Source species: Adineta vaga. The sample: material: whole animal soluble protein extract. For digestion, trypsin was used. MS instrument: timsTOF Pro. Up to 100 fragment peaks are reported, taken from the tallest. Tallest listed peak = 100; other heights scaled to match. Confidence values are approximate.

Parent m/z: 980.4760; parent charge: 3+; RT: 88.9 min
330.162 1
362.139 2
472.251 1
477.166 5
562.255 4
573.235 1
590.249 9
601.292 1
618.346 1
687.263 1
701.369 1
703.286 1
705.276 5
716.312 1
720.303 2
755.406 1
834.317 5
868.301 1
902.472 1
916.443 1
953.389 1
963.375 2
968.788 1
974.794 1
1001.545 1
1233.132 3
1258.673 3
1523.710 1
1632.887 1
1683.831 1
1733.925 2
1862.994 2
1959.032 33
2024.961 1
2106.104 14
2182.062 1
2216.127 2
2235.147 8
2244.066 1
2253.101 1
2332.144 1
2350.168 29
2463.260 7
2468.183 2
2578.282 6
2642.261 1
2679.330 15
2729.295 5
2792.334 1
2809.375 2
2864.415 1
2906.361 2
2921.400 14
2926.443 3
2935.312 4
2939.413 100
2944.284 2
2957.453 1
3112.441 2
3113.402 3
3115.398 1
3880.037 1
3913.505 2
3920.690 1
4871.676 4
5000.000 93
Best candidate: METDIDEFPQTFQVGSIVFHTEKLK
Confidence: probable, 90%
Modifications: none
Calculated monoisotopic mass: 2938.4423 Da
Precursor error: -12.3 ppm
Bond coverage: 11 of 24
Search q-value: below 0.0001
Order taken from the database: M1-E2, P9-Q10, F12-V14, G15-I17, V18-K25
Assigned peaks: internal-TDI at 330.16 | b3 at 362.14 | b4 at 477.17 | b5 at 590.25 | b6-H2O at 687.26 | b6 at 705.28 | b7 at 834.32 | b8-H2O at 963.38 | precursor-NH3^3 at 974.79 | y8 at 1001.55 | y11 at 1258.67 | y14 at 1632.89 | y15 at 1733.93 | y17 at 1959.03 | y18 at 2106.10 | y19 at 2235.15 | y20-H2O at 2332.14 | y20 at 2350.17 | y21 at 2463.26 | y22 at 2578.28 | y23 at 2679.33 | precursor at 2939.41